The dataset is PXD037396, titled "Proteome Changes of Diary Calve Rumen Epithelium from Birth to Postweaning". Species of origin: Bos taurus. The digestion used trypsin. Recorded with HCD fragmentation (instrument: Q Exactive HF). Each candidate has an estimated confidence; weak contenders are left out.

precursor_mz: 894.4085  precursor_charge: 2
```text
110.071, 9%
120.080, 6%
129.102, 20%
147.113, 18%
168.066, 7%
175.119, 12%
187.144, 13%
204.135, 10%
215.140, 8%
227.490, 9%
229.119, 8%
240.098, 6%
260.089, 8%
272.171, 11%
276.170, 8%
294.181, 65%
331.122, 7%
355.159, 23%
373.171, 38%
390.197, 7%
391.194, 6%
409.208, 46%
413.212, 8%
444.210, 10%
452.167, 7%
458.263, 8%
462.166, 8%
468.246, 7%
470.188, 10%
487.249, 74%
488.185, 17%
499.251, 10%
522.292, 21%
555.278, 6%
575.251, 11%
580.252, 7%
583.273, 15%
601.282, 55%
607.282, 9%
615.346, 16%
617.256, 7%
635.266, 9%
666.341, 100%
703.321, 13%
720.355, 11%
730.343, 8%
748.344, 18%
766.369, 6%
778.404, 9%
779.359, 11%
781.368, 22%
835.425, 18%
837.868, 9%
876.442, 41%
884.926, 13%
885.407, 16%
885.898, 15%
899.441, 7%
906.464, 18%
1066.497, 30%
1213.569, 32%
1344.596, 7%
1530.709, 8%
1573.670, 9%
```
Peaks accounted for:
- 147.11: y1
- 204.14: y2
- 390.20: y4
- 487.25: y5
- 615.35: y6
- 778.40: y7
- 835.43: y8
- 906.46: y9
- 1066.50: y10
- 1213.57: y11
- 607.28: y11^2
- 1344.60: y12
- 1573.67: y14
- 837.87: y15^2
- 215.14: b2
- 444.21: b4
- 575.25: b5
- 129.10: y1-18
- 373.17: y4-17
- 409.21: y8-18^2
- 187.14: a2
- 885.41: parent-18^2
- 885.90: parent-17^2
- 331.12: TDN internal
- 462.17: TDNM internal
- 120.08: imm(F)
Likeliest peptide: ITDNMFC[Carbamidomethyl]AGYKPGEGK
Conf.: 99%
Alternative assignments: none
Chemical formula: C77H118N20O25S2
Share of listed intensity explained: 43%
From protein: Prothrombin (F2, P00735)
Position in protein: 547-562
Organism: Bos taurus
Order not shown by the fragments: D3-N4, G13-E14